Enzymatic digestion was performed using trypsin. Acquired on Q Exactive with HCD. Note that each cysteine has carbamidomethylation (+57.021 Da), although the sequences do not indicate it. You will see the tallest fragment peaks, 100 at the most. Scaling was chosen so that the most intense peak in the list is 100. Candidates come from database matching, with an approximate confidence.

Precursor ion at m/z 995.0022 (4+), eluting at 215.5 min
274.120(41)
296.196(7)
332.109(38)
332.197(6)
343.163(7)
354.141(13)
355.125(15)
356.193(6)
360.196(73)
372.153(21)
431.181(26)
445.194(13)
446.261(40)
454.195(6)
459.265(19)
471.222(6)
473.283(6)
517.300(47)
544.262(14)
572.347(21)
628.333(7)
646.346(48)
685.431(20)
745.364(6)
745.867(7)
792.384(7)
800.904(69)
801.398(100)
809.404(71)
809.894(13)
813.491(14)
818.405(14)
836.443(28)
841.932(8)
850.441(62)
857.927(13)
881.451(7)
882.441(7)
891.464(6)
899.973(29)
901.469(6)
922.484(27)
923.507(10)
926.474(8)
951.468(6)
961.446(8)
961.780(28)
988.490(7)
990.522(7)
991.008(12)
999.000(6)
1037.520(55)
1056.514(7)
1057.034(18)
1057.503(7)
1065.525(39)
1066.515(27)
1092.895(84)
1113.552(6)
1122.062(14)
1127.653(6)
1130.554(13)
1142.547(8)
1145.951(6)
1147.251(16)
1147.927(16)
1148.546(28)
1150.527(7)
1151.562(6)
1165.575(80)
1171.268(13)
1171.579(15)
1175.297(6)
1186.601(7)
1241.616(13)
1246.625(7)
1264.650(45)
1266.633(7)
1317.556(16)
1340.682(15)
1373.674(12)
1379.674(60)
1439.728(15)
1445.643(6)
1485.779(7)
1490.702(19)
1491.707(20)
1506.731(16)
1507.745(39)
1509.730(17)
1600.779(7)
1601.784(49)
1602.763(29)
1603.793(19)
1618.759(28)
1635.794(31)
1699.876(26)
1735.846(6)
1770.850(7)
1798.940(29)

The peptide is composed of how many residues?
35 amino acid residues.

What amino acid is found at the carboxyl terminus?
That is lysine (K).

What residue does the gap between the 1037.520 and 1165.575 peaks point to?
A gap of 128.055 fits glutamine (Q), residue mass 128.059.

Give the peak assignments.
b3-CH4SO	296.196
internal SED	332.109
a3	332.197
internal QDV	343.163
internal VQQ	356.193
b3	360.196
internal QQD	372.153
internal VSED	431.181
internal SEDL	445.194
y4	446.261
b4	459.265
internal VQQD	471.222
y5	517.300
b5	572.347
y6-H2O	628.333
y6	646.346
b6	685.431
y13-H2O^2	745.364
y13-NH3^2	745.867
y7-NH3	792.384
b14^2	800.904
y7	809.404
y14-NH3^2	809.894
b7	813.491
y14^2	818.405
b15-NH3^2	841.932
b15^2	850.441
b16-NH3^2	891.464
b16^2	899.973
y8	922.484
b18-H2O^2	999.000
y9	1037.520
b19-H2O^2	1056.514
b19^2	1065.525
b20-NH3^2	1113.552
b20^2	1122.062
b10	1127.653
y20-H2O^2	1130.554
y10-NH3	1148.546
y10	1165.575
y22^2	1246.625
y11	1264.650
y12	1379.674
b13	1485.779
y13-NH3	1490.702
y13-NH3 iso1	1491.707
y13	1507.745
y14-NH3	1618.759
y14	1635.794
b15	1699.876
b16	1798.940

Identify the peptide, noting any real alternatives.
M[+15.9949]LVVLLQGTRENDDVVSEDLVQQDVQDLYEAGELK
Chance of being right: 0.99
Close rivals: n/a

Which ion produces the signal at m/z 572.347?
For m/z 572.347, the assignment is b5: the first 5 residues (MLVVL), charge 1+.

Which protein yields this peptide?
Annexin A6 (Anxa6, P14824), residues 157 to 191; the same sequence is also encoded elsewhere (other genes: 1).

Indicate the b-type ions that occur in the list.
b3, b4, b5, b6, b7, b10, b13, b14, b15, b16, b19 and b20.